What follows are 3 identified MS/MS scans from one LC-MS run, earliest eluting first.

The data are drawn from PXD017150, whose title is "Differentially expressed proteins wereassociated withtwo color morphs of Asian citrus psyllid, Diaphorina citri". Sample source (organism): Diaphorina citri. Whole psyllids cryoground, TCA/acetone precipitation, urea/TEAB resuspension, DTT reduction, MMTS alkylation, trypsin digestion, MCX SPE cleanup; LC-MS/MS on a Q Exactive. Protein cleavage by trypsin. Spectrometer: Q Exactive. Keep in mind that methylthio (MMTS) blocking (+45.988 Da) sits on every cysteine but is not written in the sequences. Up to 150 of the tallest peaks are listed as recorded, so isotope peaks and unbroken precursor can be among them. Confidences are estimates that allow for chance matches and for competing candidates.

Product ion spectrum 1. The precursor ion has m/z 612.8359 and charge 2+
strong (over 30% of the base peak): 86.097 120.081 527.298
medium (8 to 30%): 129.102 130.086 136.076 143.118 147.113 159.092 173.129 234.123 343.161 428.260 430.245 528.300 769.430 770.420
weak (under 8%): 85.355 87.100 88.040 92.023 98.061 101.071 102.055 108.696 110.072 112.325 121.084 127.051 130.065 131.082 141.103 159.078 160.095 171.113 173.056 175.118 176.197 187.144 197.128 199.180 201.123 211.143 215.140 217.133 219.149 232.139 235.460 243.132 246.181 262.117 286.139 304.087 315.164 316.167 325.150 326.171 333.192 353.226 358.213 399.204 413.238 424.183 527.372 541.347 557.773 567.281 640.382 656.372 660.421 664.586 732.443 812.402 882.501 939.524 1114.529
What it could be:
1. GDLGIEIPPWK (99%)
Peak identities: y(1) 147.113 | y(2) 333.192 | y(3) 430.245 | y(4) 527.298 | y(5) 640.382 | y(6) 769.430 | y(7) 882.501 | y(8) 939.524 | b(2) 173.056 | b(3) 286.139 | b(4) 343.161 | y(1)-H2O 129.102 | y(1)-NH3 130.086 | b(4)-H2O 325.150 | b(6)-H2O 567.281 | a(4) 315.164 | LG-CO internal 143.118 | LG internal 171.113 | IP internal 211.143 | IE-CO internal 215.140 | IE internal 243.132 | LGIE internal 413.238 | Imm-L/I 86.097 | Imm-D 88.040 | Imm-E 102.055 | Imm-W 159.092 | Imm-L/I iso1 87.100 | Imm-W iso1 160.095 | y(4) iso1 528.300

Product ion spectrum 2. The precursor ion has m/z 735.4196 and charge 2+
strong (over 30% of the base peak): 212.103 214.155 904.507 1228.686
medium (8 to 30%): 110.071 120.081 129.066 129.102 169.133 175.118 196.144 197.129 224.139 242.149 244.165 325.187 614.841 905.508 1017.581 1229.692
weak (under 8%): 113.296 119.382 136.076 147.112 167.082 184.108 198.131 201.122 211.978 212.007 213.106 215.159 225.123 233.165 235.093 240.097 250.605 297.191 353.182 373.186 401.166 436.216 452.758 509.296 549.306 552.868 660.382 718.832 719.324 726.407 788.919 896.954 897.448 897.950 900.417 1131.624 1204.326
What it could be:
1. QIPNIPFQMLLR (99%)
Peak identities: y(1) 175.118 | y(5) 660.382 | y(7) 904.507 | y(7)(2+) 452.758 | y(8) 1017.581 | y(8)(2+) 509.296 | y(9) 1131.624 | y(10) 1228.686 | y(10)(2+) 614.841 | b(2) 242.149 | b(2)-H2O 224.139 | b(2)-NH3 225.123 | b(4)-NH3 436.216 | b(5)-NH3 549.306 | a(2) 214.155 | prec-H2O(2+) 726.407 | PN-CO internal 184.108 | PN internal 212.103 | IPN internal 325.187 | PFQ internal 373.186 | Imm-F 120.081 | PN internal iso1 213.106 | a(2) iso1 215.159 | y(7) iso1 905.508 | y(10) iso1 1229.692

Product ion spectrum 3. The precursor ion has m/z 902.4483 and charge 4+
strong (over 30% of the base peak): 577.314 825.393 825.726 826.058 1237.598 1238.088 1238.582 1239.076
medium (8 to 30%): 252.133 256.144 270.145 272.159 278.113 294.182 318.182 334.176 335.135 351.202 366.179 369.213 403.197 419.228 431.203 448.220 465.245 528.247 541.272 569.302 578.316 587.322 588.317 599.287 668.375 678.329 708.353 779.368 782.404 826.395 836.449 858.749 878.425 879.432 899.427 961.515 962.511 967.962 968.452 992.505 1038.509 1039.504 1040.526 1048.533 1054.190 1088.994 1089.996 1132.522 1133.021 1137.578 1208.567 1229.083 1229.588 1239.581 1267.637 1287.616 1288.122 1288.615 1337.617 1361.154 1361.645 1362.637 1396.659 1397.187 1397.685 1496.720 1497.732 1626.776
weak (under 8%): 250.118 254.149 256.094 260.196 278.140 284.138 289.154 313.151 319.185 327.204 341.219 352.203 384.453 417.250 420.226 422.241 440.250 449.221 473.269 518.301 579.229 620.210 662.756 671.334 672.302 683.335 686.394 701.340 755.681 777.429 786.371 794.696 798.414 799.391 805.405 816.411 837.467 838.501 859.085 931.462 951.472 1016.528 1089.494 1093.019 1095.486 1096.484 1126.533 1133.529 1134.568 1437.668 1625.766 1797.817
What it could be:
1. IGYNPATVAFVPISGWHGDNMLEVSDKMPWFK (90%)
Peak identities: y(2) 294.182 | y(4) 577.314 | y(5) 708.353 | y(6) 836.449 | y(7) 951.472 | y(8) 1038.509 | y(9) 1137.578 | y(18)(2+) 1088.994 | y(19)(2+) 1132.522 | y(21)(2+) 1237.598 | y(21)(3+) 825.393 | b(3) 334.176 | b(4) 448.220 | y(21)-NH3(2+) 1229.083 | b(5)-NH3 528.247 | b(6)-NH3 599.287 | b(8)-H2O 798.414 | b(8)-NH3 799.391 | b(10)-H2O 1016.528 | a(4) 420.226 | PAT-H2O internal 252.133 | ATV-H2O internal 254.149 | PAT internal 270.145 | ATV internal 272.159 | VAF internal 318.182 | GYN internal 335.135 | PATV internal 369.213 | VAFV internal 417.250 | TVAF internal 419.228 | PATVA internal 440.250 | PATVAF internal 587.322 | VAF internal iso1 319.185 | b(4) iso1 449.221 | y(4) iso1 578.316 | y(21)(3+) iso1 825.726 | y(21)(3+) iso2 826.058 | y(21)(3+) iso3 826.395 | y(8) iso1 1039.504 | y(18)(2+) iso1 1089.494 | y(18)(2+) iso2 1089.996 | y(19)(2+) iso1 1133.021 | y(19)(2+) iso2 1133.529 | y(21)-NH3(2+) iso1 1229.588